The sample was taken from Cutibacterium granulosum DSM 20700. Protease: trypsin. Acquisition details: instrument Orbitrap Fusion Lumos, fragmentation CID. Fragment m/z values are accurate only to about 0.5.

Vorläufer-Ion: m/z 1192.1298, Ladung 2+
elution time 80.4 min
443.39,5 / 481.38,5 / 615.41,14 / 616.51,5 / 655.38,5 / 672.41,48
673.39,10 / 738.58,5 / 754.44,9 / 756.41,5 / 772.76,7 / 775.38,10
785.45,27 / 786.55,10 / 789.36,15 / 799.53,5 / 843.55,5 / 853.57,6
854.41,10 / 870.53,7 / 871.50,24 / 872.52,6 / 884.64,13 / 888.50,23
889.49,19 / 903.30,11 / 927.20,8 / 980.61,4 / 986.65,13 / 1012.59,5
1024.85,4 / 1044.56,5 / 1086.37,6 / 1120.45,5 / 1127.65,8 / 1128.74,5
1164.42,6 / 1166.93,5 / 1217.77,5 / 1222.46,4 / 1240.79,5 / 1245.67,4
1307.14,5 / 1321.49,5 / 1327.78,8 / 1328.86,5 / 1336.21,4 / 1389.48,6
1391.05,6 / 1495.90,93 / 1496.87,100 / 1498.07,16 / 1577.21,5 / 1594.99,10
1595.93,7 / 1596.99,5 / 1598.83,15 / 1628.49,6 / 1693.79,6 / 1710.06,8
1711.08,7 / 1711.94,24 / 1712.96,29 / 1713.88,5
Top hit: NLFDALDVPASLDQVIGPLTER (almost certain, 99%)
Modified residues: none
Formula: C106H171N27O35
Error: +0.8 ppm
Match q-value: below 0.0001
Measured neutral mass: 2382.245 Da
Stretches of unproven order: N1-L6, P9-A10, P18-R22
Annotated peaks:
615.41	y5
616.51	y5 isotope
672.41	y6
673.39	y6 isotope
785.45	y7
786.55	y7 isotope
789.36	b7
870.53	b8-H2O
871.50	b8-NH3
872.52	b8-NH3 isotope
884.64	y8
888.50	b8
903.30	y17-H2O++
1012.59	y9
1127.65	y10
1128.74	y10 isotope
1240.79	y11
1327.78	y12
1328.86	y12 isotope
1495.90	y14
1496.87	y14 isotope
1594.99	y15
1595.93	y15 isotope
1598.83	b15
1710.06	y16
1711.08	y16 isotope
1711.94	b16
1712.96	b16 isotope